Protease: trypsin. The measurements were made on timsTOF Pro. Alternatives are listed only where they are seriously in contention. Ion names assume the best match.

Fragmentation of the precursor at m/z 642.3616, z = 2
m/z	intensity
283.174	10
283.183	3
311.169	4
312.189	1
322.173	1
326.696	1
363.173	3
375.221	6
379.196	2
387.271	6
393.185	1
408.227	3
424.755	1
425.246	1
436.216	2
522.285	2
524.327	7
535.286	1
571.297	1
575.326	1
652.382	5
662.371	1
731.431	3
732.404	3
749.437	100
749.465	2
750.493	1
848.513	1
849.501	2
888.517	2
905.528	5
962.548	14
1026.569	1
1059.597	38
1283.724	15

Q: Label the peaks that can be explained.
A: 749.437 y6, 1059.597 y10, 962.548 y9, 524.327 y4, 375.221 y6++, 387.271 y3, 905.528 y8, 652.382 y5, 311.169 PGGV internal, 732.404 y6-NH3, 363.173 PQH internal, 379.196 b4, 436.216 b5, 848.513 y7, 535.286 b6, 322.173 b3, 424.755 y7++, 575.326 PQHVL internal

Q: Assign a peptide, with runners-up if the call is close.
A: (pyro)-QIPGGVPQHVLR
P(correct): 99%

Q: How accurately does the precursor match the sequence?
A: That is an error of -4.6 ppm, since the calculated m/z is 642.3646.

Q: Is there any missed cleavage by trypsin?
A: Missed sites: 0.

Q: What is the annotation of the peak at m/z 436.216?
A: The peak at m/z 436.216 comes from b5, that is, the first 5 residues (QIPGG), charge 1+.